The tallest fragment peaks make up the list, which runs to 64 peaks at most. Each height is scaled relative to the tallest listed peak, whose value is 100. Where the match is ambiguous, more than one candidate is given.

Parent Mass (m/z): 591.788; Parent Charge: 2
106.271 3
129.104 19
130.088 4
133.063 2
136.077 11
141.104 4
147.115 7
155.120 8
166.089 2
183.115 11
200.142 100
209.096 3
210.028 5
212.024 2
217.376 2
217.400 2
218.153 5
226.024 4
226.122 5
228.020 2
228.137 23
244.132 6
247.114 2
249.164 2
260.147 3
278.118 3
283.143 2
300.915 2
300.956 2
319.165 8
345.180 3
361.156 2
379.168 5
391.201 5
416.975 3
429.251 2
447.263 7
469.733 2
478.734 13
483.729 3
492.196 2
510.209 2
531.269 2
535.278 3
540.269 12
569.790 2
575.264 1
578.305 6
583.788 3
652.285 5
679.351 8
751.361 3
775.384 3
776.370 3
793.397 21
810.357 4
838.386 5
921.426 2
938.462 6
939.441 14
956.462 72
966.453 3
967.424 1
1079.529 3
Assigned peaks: 147.115 is y_1 | 218.153 is y_2 | 652.285 is y_6 | 751.361 is y_7 | 838.386 is y_8 | 939.441 is y_9 | 244.132 is b_2 | 345.180 is b_3 | 129.104 is y_1-H2O | 130.088 is y_1-NH3 | 200.142 is y_2-H2O | 921.426 is y_9-H2O | 226.122 is b_2-H2O | 510.209 is b_10-NH3(2+)
Likeliest peptide: DKTSVGMMDAK (prob. 0.90)
Elemental formula: C47H83N13O18S2 | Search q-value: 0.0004 | Neutral mass: 1181.561 Da
Apparently also in the isolation window: NIYNTMKGDK (2+, m/z 592.30): 228.137 is b_2 | 319.165 is y_3 | 391.201 is b_3 | 447.263 is y_4 | 578.305 is y_5 | 679.351 is y_6 | 793.397 is y_7 | 956.462 is y_8

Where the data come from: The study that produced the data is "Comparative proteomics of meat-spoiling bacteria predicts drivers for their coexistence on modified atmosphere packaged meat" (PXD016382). Conditions of this sample: material: bacterial cells; medium: meat simulation medium; time: exponential growth phase. Enzymatic digestion was performed using trypsin. The measurements used Q Exactive HF-X as the mass spectrometer and HCD for fragmentation.